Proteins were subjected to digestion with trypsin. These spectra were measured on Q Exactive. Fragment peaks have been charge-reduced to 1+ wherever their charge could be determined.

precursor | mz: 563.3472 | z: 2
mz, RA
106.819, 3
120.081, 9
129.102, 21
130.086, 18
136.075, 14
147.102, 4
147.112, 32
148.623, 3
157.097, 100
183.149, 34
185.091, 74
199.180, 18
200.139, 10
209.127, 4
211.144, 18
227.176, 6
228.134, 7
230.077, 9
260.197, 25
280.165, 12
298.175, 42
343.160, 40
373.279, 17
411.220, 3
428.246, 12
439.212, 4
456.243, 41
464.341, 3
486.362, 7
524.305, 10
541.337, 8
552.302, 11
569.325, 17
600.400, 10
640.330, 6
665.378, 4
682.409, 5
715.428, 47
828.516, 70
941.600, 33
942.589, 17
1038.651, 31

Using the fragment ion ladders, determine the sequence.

Since the precursor at m/z 563.3472 has charge 2+, its neutral mass is 1124.680 Da.

y-ion series, C-terminus onward, starting at 19.018 (water plus a proton):
y1 147.112: +128.094 = K
y2 260.197: +113.085 = L/I
y3 373.279: +113.082 = L/I
y4 486.362: +113.083 = L/I
y5 600.400: +114.038 = N
y6 715.428: +115.028 = D
y7 828.516: +113.088 = L/I
y8 941.600: +113.084 = L/I
y9 1038.651: +97.051 = P
What remains between the final y ion and the whole peptide (MH+)? 87.04 = S

b series (read from the N-terminus; start 1.007, a proton):
b2 185.091: +184.084 = tentatively P + S, order unknown
b3 298.175: +113.084 = L/I
b(n) 640.330: +342.155 = a gap that this step does not resolve

Sequence matched: SPLLDNLLLK (theoretical mass 1124.681 Da). Note that the steps do not separate L from I.

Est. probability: 0.99
Peak annotations:
y1: 147.112
y2: 260.197
y3: 373.279
y4: 486.362
y5: 600.400
y6: 715.428
y7: 828.516
y8: 941.600
y9: 1038.651
b2: 185.091
b3: 298.175
b6: 640.330
y1-H2O: 129.102
y1-NH3: 130.086
b3-H2O: 280.165
a2: 157.097
int PL-CO: 183.149
int LL-CO: 199.180
int NL-CO: 200.139
int PL: 211.144
int LL: 227.176
int NL: 228.134
int DN: 230.077
int LDN: 343.160
int LLDN: 456.243